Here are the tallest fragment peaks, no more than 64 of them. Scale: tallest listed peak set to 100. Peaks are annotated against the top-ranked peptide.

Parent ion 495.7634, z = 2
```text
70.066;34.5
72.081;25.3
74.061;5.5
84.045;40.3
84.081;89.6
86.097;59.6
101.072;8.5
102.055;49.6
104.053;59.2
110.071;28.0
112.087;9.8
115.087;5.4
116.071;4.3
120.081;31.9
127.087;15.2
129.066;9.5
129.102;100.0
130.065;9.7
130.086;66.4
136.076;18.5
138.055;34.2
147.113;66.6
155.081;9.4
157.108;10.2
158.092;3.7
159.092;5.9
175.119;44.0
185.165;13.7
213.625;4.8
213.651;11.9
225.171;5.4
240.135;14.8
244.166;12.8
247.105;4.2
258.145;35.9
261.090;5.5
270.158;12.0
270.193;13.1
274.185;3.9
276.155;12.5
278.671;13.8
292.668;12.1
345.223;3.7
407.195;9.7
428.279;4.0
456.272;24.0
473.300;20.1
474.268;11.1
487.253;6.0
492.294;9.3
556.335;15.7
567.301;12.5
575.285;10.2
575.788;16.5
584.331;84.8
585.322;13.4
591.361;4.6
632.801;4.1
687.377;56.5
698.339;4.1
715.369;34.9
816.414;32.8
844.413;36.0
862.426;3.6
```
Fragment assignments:
mz,ion
147.113,y1
276.155,y2
407.195,y3
270.193,b2
456.272,b3
584.331,b4
292.668,b4++
715.369,b5
844.413,b6
129.102,y1-H2O
130.086,y1-NH3
258.145,y2-H2O
816.414,y6-H2O
567.301,b4-NH3
698.339,b5-NH3
428.279,a3
556.335,a4
687.377,a5
487.253,precursor-NH3++
261.090,int. ME
84.045,immonium E-H2O
84.081,immonium K-NH3
86.097,immonium L/I
101.072,immonium Q
102.055,immonium E
104.053,immonium M
112.087,immonium R-NH3
159.092,immonium W
Best match: RLWQMEK
Chance of being right: 99%
Modified residues: none
Elemental formula: C44H71N13O11S
Theoretical neutral mass: 989.5117 Da
Precursor error: +0.6 ppm
Share of listed intensity explained: 66%
Backbone bonds with an ion: 5 of 6
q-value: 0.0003
Protein's organism: Dreissena polymorpha

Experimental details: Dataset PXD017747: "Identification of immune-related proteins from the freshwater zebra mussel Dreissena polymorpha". The specimen is from Dreissena polymorpha. Peptides were generated by digestion with trypsin. The instrument in this experiment was Q Exactive HF.